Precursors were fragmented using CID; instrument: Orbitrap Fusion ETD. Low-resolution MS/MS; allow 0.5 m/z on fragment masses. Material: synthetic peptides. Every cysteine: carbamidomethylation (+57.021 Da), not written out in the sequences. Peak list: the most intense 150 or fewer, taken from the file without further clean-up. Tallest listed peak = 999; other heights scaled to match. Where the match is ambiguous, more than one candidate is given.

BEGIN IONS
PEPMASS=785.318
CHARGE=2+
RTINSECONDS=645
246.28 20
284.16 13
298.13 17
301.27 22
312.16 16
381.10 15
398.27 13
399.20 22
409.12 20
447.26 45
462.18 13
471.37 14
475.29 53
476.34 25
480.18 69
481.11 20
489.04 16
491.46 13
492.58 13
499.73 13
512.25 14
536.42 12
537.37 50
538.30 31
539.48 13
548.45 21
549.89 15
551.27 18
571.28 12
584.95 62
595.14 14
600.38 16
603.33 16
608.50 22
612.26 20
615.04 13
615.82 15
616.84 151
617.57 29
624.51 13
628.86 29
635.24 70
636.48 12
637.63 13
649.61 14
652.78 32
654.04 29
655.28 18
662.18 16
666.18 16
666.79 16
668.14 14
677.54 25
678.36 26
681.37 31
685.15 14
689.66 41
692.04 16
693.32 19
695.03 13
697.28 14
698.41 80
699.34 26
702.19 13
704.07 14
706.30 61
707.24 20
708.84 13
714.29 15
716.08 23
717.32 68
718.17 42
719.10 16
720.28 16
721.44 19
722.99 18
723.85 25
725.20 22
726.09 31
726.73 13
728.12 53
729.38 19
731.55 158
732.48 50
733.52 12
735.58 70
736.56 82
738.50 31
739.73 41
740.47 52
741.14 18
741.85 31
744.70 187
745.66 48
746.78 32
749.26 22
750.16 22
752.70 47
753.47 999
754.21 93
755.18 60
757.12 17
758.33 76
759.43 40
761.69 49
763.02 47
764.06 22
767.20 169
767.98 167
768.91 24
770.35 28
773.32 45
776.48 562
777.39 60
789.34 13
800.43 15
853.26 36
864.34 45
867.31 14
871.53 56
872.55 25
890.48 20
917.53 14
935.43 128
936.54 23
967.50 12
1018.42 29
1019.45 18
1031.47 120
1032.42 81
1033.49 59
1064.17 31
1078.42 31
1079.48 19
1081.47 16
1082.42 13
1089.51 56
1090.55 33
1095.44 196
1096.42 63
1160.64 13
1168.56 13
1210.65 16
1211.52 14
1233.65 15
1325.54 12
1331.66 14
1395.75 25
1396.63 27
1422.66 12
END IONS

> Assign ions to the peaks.
y(2) +AR at 246.28 | y(6) at 717.32 | y(7) +M(ox) at 864.34 | y(8) +A at 935.43 | y(9) +C at 1095.44 | y(10)++ +H at 616.84 | y(12)++ +SY at 741.85 | b(4) at 475.29 | b(5) +C at 635.24 | b(6) +A at 706.30 | b(7) +M(ox) at 853.26 | y(9)-NH3 at 1078.42 | a(4) at 447.26 | y(11)++ or b(12)++ at 698.41 | p-H2O++ at 776.48 | b(6) M+1 at 707.24 | y(8) M+1 at 936.54 | y(9)-NH3 M+1 at 1079.48 | y(9) M+1 at 1096.42

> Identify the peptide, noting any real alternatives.
SSYHCAM(ox)NNENAR
ID confidence: 0.99
Also possible: none close

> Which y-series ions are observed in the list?
y2, y6, y7, y8, y9, y10 and y12.

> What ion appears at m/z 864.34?
m/z 864.34: y(7), the last 7 residues (MNNENAR), charge 1+.

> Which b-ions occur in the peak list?
b4, b5, b6 and b7.